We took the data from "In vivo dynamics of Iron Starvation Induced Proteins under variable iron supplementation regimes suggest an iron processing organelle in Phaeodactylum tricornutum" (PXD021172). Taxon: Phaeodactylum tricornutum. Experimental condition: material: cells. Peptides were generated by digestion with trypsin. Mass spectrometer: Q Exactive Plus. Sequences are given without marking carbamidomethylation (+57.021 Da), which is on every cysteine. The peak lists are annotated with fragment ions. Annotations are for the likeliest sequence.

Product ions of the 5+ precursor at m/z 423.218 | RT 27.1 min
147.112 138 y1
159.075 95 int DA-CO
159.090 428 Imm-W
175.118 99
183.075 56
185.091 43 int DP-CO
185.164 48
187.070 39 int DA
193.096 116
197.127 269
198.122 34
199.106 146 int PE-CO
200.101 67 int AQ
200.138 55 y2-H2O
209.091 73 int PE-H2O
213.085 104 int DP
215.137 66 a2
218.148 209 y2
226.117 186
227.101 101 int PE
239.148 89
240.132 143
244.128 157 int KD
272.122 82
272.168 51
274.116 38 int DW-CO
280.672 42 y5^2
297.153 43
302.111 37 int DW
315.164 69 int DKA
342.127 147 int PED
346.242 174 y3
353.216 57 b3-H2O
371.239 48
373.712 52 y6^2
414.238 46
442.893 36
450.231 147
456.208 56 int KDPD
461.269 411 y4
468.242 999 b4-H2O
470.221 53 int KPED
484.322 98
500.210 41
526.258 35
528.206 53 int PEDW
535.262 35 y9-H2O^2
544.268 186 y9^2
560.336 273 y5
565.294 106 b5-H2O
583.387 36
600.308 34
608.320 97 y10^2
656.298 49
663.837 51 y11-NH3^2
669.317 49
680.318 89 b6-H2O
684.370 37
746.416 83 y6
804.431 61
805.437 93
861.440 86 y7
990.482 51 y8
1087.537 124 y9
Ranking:
#1 EIKDPDAQKPEDWVDKAK (0.99)
Modifications: none
Formula: C93H146N24O32
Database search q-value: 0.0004
Protein's organism: Phaeodactylum tricornutum
Observed mass: 2111.054 Da
Stretches of unproven order: E1-Q8